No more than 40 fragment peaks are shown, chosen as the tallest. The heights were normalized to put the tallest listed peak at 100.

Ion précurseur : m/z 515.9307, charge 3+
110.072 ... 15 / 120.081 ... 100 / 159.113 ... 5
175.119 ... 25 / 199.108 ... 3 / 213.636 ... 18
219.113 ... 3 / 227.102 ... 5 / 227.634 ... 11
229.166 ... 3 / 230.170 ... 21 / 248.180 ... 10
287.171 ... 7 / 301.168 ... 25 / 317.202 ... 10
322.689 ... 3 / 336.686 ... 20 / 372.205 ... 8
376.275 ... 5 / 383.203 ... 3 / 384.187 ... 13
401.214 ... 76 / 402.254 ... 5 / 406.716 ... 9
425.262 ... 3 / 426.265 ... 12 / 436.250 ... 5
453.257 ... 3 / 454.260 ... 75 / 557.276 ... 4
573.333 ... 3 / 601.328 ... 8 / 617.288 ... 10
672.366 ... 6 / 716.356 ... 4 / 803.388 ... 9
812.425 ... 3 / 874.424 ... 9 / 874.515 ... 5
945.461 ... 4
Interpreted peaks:
* 175.119 = y1 +R
* 401.214 = y3 +PE
* 617.288 = y5 +TD
* 716.356 = y6 +V
* 803.388 = y7 +S
* 874.424 = y8 +A
* 945.461 = y9 +A
* 317.202 = b1 +(tmt)-S
* 454.260 = b2 +H
* 227.634 = b2(2+)
* 601.328 = b3 +F
* 301.168 = b3(2+)
* 672.366 = b4 +A
* 336.686 = b4(2+)
* 372.205 = b5(2+) +A
* 383.203 = y3-H2O
* 384.187 = y3-NH3
* 436.250 = b2-H2O
* 812.425 = b6-H2O
* 406.716 = b6-H2O(2+)
* 426.265 = a2
* 573.333 = a3
* 199.108 = int PE-CO
* 219.113 = int FA
* 227.102 = int PE
* 110.072 = Imm-H
* 120.081 = Imm-F
* 230.170 = tag ion
Peptide: (tmt)-SHFAASVTDPER [very strong, 99%]
Modified residues: a TMT 6/10/11-plex tag on the N-terminus
Chemical formula: C64[13C]4H105N18[15N]O22
Calculated mass: 1544.7786 Da
Error: -5.4 ppm
Matched intensity: 87%
Bonds covered: 9 of 11
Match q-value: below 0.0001
Taxon: Equus caballus
Measured neutral mass: 1544.770 Da

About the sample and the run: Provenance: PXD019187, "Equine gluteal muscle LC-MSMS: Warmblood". Sample origin: Equus caballus. Conditions of this sample: strain: Warmblood; material: gluteus medius muscle; mixed groups: myofibrillar myopathy and control horses in one TMT10 set; extract: RIPA buffer protein extract, tryptic peptides. Digestion of the proteins employed trypsin. Measurements were performed with Q Exactive HF as the instrument.